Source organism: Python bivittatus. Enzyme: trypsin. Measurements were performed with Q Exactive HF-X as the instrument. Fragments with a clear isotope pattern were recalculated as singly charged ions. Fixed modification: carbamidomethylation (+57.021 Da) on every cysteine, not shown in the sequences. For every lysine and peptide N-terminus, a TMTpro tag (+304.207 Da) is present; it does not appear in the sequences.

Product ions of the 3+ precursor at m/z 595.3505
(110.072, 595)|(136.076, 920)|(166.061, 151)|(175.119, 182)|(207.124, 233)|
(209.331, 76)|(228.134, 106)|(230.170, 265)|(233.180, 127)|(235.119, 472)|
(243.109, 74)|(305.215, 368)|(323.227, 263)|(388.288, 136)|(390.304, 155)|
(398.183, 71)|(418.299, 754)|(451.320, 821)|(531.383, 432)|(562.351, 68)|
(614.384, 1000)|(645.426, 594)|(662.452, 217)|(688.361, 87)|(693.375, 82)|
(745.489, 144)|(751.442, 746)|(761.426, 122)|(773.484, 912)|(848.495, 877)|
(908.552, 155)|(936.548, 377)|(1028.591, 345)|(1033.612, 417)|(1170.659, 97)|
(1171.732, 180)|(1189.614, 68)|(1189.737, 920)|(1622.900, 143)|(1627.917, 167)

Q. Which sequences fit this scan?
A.
- ILNQYPHYK - 0.99

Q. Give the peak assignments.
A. 451.32 -> y1; 614.38 -> y2; 751.44 -> y3; 848.50 -> y4; 418.30 -> b1; 531.38 -> b2; 645.43 -> b3; 773.48 -> b4; 936.55 -> b5; 1170.66 -> b7; 390.30 -> a1; 745.49 -> a4; 908.55 -> a5; 207.12 -> int PH-CO; 228.13 -> int LN; 235.12 -> int PH; 243.11 -> int NQ; 398.18 -> int YPH; 110.07 -> imm. H; 136.08 -> imm. Y; 305.22 -> cleaved tag

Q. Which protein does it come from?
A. Epoxide hydrolase (EPHX1, A0A9F2RAI0), residues 128 to 136.

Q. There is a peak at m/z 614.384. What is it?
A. The ion observed at m/z 614.384 is y2. It represents the last 2 residues (YK), charge 1+.

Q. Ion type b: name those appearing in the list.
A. b1, b2, b3, b4, b5 and b7.